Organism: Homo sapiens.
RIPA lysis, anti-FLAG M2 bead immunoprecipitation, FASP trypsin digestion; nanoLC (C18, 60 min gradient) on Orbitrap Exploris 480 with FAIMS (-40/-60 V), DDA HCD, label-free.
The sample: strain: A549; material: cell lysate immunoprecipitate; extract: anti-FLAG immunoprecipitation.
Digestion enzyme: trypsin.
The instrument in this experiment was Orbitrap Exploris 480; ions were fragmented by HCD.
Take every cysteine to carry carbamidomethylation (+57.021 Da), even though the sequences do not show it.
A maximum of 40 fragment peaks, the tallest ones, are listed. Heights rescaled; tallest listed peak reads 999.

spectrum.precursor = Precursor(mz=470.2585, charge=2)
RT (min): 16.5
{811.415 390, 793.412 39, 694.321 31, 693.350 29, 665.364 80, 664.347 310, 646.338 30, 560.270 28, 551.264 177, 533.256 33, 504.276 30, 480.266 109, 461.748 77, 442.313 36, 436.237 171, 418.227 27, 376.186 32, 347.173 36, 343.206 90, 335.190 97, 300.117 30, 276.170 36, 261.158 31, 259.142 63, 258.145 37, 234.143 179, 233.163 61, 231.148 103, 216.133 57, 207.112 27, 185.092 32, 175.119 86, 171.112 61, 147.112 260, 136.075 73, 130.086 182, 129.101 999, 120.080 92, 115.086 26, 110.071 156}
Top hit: KFIDTTSK (99%)
PTMs: none
Elemental formula: C42H70N10O14
Error: -5.2 ppm
Explained intensity: 76%
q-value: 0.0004
Specificity: one end was not made by the enzyme
Annotation: {"120.080": "imm. F", "129.101": "y1-18", "130.086": "y1-17", "147.112": "y1", "216.133": "y2-18", "233.163": "FI-28 internal", "234.143": "y2", "259.142": "b2-17", "261.158": "FI internal", "276.170": "b2", "335.190": "y3", "376.186": "FID internal", "418.227": "y4-18", "436.237": "y4", "461.748": "prec-17(2+)", "504.276": "b4", "533.256": "y5-18", "551.264": "y5", "646.338": "y6-18", "664.347": "y6", "793.412": "b7", "811.415": "y7"}